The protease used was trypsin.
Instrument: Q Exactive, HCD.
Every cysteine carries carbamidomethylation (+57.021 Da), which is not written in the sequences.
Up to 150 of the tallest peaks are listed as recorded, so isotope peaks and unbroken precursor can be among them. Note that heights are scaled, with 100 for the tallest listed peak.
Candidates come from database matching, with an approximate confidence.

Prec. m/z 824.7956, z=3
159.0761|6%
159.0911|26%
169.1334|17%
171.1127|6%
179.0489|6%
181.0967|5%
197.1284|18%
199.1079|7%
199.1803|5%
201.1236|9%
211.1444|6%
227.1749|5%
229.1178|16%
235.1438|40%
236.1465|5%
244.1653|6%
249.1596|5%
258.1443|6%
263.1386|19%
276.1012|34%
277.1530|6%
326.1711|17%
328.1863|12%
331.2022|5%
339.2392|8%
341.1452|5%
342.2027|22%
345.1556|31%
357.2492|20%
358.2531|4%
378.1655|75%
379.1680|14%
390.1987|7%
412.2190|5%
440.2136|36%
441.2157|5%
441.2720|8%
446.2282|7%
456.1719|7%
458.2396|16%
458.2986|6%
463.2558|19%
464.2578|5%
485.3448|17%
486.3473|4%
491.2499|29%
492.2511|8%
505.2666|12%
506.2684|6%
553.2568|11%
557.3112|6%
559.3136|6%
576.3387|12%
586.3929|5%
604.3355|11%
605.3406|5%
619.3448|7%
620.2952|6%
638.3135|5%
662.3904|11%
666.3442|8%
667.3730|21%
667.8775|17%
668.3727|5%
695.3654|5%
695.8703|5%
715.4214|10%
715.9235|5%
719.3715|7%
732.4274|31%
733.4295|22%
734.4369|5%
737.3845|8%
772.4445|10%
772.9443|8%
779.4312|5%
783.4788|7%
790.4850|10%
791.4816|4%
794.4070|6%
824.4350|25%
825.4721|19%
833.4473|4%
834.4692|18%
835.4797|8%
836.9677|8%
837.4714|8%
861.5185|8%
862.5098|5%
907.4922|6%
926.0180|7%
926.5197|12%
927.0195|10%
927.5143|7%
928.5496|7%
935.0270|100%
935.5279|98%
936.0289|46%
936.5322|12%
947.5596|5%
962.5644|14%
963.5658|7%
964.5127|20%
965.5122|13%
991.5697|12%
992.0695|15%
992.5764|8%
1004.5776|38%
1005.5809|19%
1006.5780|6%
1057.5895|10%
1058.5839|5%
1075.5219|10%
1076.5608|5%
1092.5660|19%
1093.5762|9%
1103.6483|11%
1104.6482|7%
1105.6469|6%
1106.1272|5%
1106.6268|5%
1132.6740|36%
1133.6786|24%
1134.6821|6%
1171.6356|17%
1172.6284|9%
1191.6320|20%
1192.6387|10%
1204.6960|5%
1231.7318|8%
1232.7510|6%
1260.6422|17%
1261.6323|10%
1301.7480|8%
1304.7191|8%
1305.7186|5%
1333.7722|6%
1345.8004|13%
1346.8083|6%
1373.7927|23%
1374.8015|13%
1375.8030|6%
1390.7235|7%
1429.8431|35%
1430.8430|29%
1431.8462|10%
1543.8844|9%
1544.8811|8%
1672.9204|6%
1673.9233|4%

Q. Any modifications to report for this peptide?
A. The answer is no.

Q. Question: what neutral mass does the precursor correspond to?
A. That works out to 2471.365 Da: (m/z − 1.00728) × 3.

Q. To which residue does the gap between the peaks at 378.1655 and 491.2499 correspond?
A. That is a gap of 113.0844, so it matches leucine or isoleucine (L/I) (residue mass 113.0841).

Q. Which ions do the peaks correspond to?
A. y(4) at 485.3448 | y(5) +T at 586.3929 | y(7) +GF at 790.4850 | y(8) +A at 861.5185 | y(9) +T at 962.5644 | y(11) +GL at 1132.6740 | y(12) +V at 1231.7318 | y(14) +PT at 1429.8431 | y(14)++ at 715.4214 | y(15) +N at 1543.8844 | y(15)++ at 772.4445 | y(16) +E at 1672.9204 | y(16)++ at 836.9677 | y(18)++ +PV at 935.0270 | y(19)++ +L at 991.5697 | b(2) +YV at 263.1386 | b(3) +D at 378.1655 | b(4) +L at 491.2499 | b(5) +L at 604.3355 | y(18)-H2O++ at 926.0180 | y(18)-NH3++ at 926.5197 | a(2) at 235.1438 | a(4) at 463.2558 | a(5) at 576.3387 | internal TVG at 258.1443 | internal PVE at 326.1711 | internal VDL at 328.1863 | internal PLK at 339.2392 | internal ENP at 341.1452 | internal DLL at 342.2027 | internal NPTV at 412.2190 | internal PVEN at 440.2136 | internal VDLL at 441.2720 | internal PVENPT at 638.3135 | a(2) isotope at 236.1465 | b(3) isotope at 379.1680 | internal PVEN isotope at 441.2157 | a(4) isotope at 464.2578 | y(4) isotope at 486.3473 | b(4) isotope at 492.2511 | b(5) isotope at 605.3406 | y(14)++ isotope at 715.9235 | y(15)++ isotope at 772.9443 | y(7) isotope at 791.4816 | y(16)++ isotope at 837.4714 | y(18)-NH3++ isotope at 927.0195 | y(18)-NH3++ 2nd isotope at 927.5143 | y(18)++ isotope at 935.5279 | y(18)++ 2nd isotope at 936.0289 | y(18)++ 3rd isotope at 936.5322 | y(9) isotope at 963.5658 | y(19)++ isotope at 992.0695 | y(19)++ 2nd isotope at 992.5764 | y(11) isotope at 1133.6786 | y(11) 2nd isotope at 1134.6821 | y(14) isotope at 1430.8430 | y(14) 2nd isotope at 1431.8462 | y(15) isotope at 1544.8811 | y(16) isotope at 1673.9233

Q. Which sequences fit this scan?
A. YVDLLPVENPTVGLTAGFTPLKK
Confidence in the match: 0.99

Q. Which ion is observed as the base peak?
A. For m/z 935.0270, the assignment is y(18)++: the last 18 residues (PVENPTVGLTAGFTPLKK), charge 2+.

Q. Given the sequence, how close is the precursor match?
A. Error in ppm: -1.0 (calculated m/z 824.7965).

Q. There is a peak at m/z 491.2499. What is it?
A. At m/z 491.2499 the ion is b(4), which denotes the first 4 residues (YVDL), charge 1+.

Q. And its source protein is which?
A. Threonine synthase (thrC1, O66864), residues 59 to 81.